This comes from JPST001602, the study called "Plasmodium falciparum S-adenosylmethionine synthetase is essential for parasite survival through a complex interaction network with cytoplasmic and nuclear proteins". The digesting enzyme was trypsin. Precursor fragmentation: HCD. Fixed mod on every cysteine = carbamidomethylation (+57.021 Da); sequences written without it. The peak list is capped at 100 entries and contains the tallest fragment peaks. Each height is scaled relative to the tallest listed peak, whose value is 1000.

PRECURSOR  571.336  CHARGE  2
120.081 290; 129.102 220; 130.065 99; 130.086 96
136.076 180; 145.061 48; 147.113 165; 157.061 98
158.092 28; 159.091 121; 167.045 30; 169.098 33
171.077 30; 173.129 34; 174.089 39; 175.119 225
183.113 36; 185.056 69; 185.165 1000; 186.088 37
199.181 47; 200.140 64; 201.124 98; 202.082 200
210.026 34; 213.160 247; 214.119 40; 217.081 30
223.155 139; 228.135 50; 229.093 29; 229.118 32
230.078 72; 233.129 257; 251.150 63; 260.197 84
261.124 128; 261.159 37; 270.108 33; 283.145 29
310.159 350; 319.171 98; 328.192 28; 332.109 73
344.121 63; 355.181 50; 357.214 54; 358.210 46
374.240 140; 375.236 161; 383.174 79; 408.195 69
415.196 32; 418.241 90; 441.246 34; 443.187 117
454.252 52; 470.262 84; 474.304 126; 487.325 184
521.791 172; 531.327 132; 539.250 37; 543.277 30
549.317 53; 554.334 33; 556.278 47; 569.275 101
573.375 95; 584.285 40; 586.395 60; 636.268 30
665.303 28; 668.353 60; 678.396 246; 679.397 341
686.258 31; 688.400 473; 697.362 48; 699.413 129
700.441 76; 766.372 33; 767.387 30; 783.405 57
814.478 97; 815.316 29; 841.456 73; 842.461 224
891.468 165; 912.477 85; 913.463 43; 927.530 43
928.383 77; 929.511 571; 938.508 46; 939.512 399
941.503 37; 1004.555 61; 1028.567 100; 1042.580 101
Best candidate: LVDNNVLNIK - 0.99
Modified residues: none; Backbone bonds with an ion: 9 of 9; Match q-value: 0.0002; Order taken from the database: none
Fragment annotation: a2 at 185.165 | y8 at 929.511 | b2 at 213.160 | y1-18 at 129.102 | y4 at 487.325 | y1 at 147.113 | y3 at 374.240 | internal VDNN at 443.187 | y9 at 1028.567 | y7 at 814.478 | y1-17 at 130.086 | y8-17 at 912.477 | y2 at 260.197 | y6 at 700.441 | internal DNN at 344.121 | y5 at 586.395 | y3-17 at 357.214 | b5 at 556.278 | b5-17 at 539.250 | internal NNVL at 441.246 | b3 at 328.192